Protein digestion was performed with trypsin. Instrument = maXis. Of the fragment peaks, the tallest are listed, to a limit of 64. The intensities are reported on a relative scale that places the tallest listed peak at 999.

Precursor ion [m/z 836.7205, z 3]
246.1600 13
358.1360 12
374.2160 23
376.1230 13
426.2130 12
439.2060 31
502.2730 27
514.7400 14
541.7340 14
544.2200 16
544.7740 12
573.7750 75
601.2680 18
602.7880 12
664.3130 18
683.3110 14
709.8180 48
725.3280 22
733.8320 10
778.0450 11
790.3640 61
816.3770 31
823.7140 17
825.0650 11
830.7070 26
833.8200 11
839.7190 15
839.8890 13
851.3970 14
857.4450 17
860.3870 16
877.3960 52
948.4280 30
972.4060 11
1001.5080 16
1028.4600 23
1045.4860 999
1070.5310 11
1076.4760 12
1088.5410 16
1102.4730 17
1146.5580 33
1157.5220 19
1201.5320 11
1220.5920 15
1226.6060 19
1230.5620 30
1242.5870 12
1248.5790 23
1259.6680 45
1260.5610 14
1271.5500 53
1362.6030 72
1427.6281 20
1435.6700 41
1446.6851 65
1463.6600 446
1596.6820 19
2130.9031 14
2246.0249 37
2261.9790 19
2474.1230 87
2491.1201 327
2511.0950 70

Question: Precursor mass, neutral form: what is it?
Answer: Computed: 2507.140 Da. Method: (m/z − 1.00728) × 3.

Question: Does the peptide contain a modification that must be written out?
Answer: Yes, record carbamidomethylation on C12 and carbamidomethylation on C18.

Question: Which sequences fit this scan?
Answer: YVVVSHTAGSSC[Carbamidomethyl]NTPASC[Carbamidomethyl]QQQAR
Certainty: almost certain, 99%
Not ruled out: -

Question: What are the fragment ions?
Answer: y2 246.1600 | y3 374.2160 | y7^2 439.2060 | y4 502.2730 | y9-NH3^2 514.7400 | PASC[Carbamidomethyl]Q internal 544.2200 | b11^2 544.7740 | y10^2 573.7750 | y6 790.3640 | b16^2 816.3770 | parent-H2O^3 830.7070 | b17-NH3^2 851.3970 | b8 857.4450 | y7 877.3960 | y8 948.4280 | y18-NH3^2 972.4060 | b10 1001.5080 | y9-NH3 1028.4600 | y9 1045.4860 | b11-H2O 1070.5310 | b11 1088.5410 | b12-H2O 1230.5620 | y11-H2O 1242.5870 | b12 1248.5790 | y11 1260.5610 | b13 1362.6030 | a14 1435.6700 | b14 1463.6600 | y21 2246.0249